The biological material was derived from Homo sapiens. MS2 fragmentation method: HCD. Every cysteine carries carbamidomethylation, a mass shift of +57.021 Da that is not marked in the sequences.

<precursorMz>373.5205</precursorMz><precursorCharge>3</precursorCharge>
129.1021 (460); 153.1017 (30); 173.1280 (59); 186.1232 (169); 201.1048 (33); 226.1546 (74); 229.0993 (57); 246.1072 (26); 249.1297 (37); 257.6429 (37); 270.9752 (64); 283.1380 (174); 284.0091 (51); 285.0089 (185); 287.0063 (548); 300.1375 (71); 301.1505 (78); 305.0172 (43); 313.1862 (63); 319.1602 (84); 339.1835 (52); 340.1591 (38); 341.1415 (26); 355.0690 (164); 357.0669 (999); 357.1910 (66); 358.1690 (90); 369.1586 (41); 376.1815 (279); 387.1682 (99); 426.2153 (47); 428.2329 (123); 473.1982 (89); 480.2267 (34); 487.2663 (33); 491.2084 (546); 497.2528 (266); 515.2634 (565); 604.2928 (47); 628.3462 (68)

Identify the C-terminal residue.
It is aspartate (D).

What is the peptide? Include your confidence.
KPMASLDGKGD
Certainty: 0.99
Also possible: none

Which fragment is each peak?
{"internal GK": 186.1232, "internal PM-CO": 201.1048, "b2": 226.1546, "internal PM": 229.0993, "y5++": 246.1072, "b5-H2O++": 249.1297, "internal PMA": 300.1375, "y3-H2O": 301.1505, "y3": 319.1602, "b3-H2O": 339.1835, "b3": 357.1910, "y4-H2O": 358.1690, "y4": 376.1815, "internal PMAS": 387.1682, "b4": 428.2329, "y5-H2O": 473.1982, "a5": 487.2663, "y5": 491.2084, "b5-H2O": 497.2528, "b5": 515.2634, "y6": 604.2928, "b6": 628.3462}

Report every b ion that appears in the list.
b2, b3, b4, b5 and b6.